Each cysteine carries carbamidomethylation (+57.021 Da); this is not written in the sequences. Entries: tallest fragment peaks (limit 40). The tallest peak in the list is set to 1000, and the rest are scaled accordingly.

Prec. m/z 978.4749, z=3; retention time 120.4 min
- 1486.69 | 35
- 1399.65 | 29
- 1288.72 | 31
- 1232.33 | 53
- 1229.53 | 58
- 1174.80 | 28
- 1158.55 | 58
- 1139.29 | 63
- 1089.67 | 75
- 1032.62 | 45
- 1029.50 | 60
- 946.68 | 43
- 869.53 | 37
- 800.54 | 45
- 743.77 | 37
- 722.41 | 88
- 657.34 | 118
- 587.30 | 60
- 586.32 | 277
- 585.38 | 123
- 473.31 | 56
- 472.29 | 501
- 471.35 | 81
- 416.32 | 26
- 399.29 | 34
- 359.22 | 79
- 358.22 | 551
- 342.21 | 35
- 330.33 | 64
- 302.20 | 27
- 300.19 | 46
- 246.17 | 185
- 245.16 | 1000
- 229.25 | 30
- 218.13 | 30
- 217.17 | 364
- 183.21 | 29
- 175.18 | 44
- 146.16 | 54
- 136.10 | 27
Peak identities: {"y1": 175.18, "y2": 246.17, "y4": 472.29, "y5": 585.38, "y6": 722.41, "y7": 869.53, "y8": 1029.50, "y9": 1158.55, "y10": 1229.53, "y12": 1399.65, "y13": 1486.69, "y13(2+)": 743.77, "y14(2+)": 800.54, "y16(2+)": 946.68, "y18(2+)": 1032.62, "y19(2+)": 1089.67, "y20(2+)": 1139.29, "y21(2+)": 1174.80, "y22(2+)": 1232.33, "y23(2+)": 1288.72, "b2": 245.16, "b3": 358.22, "b4": 471.35, "b5": 586.32, "b6": 657.34, "a1": 146.16, "a2": 217.17, "a3": 330.33, "imm(Y)": 136.10, "b3 iso1": 359.22, "y4 iso1": 473.31, "b5 iso1": 587.30}
Leading candidate: [+26.0157]-FAIIDAVNGDEYLSGLAECFHLPEAR
Certainty: 45%
Not ruled out: [+26.0157]-FAILDAVNGDEYLSGLAECFHLPEAR (prob. 45%)
Observed mass: 2932.403 Da

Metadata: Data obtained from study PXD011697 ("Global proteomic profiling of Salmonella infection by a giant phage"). The peptides come from proteins digested with trypsin. Mass spectrometer used: Orbitrap Fusion Lumos. The fragment scans are low resolution (about ±0.5 m/z).